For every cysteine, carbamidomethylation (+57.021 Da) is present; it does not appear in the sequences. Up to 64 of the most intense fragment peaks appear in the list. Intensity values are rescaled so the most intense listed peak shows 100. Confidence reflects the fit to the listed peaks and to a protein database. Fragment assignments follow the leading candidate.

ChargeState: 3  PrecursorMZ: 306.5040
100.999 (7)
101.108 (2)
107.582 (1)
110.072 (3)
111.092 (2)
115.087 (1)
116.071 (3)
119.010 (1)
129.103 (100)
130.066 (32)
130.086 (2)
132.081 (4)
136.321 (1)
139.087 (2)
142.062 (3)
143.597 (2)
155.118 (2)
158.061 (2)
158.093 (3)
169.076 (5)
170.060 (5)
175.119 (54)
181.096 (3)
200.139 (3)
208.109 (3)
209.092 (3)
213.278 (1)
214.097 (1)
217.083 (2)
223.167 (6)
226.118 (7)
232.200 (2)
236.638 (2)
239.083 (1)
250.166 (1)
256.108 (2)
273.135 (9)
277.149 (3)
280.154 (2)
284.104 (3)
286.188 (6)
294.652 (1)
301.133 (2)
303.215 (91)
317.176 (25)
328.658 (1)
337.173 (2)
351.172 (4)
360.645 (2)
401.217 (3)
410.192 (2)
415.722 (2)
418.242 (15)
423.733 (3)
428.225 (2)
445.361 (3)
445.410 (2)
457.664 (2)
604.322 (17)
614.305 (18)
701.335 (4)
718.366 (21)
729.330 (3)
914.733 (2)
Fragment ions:
| m/z | ion |
|---|---|
| 101.108 | K immonium |
| 143.597 | y2-NH3^2 |
| 158.093 | y1-NH3 |
| 175.119 | y1 |
| 200.139 | b2 |
| 286.188 | a3 |
| 303.215 | y2 |
| 351.172 | y5-NH3^2 |
| 401.217 | y3-NH3 |
| 418.242 | y3 |
| 423.733 | y6^2 |
| 604.322 | y4 |
| 701.335 | y5-NH3 |
| 718.366 | y5 |
Candidate sequences:
- AKNWDKR - 0.99
Mods: none | Elemental formula: C40H64N14O11 | Share of listed intensity explained: 43% | Bond coverage: 6 of 6 | Measured neutral mass: 916.490 Da

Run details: Recorded for this sample: material: cell pellet. Cleavage enzyme: trypsin. Data were collected on Q Exactive.